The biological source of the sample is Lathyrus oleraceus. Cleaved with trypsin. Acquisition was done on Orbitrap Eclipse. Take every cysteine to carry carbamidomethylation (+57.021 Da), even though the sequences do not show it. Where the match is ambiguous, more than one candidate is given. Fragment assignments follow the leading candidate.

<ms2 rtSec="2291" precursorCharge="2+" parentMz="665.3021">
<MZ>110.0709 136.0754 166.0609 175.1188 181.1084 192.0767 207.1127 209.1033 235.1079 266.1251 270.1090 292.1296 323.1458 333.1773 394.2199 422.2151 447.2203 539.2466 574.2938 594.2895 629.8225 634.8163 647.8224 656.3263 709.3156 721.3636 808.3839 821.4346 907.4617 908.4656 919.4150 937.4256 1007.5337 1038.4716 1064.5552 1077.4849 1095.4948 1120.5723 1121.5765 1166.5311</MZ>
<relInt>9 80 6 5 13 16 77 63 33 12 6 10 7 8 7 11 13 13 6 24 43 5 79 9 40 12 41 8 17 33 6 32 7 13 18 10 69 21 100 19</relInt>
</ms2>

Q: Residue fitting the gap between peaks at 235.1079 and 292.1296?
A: The peaks are 57.0217 apart, matching glycine (G) with residue mass 57.0215.

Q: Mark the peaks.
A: imm Y 136.0754, a2 207.1127, y10 1095.4948, y7 808.3839, y6 709.3156, b2 235.1079, y8 937.4256, y5 594.2895, y11 1166.5311, y9 1038.4716, y4 447.2203, y10-H2O 2+ 539.2466, y10-H2O 1077.4849, b3 292.1296, y3 333.1773, y8-H2O 919.4150

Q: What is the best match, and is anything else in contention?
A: YAGTEVDFNGEK (very high)

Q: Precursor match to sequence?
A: Calculated m/z 665.3015 implies an error of +0.9 ppm.

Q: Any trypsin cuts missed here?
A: None present.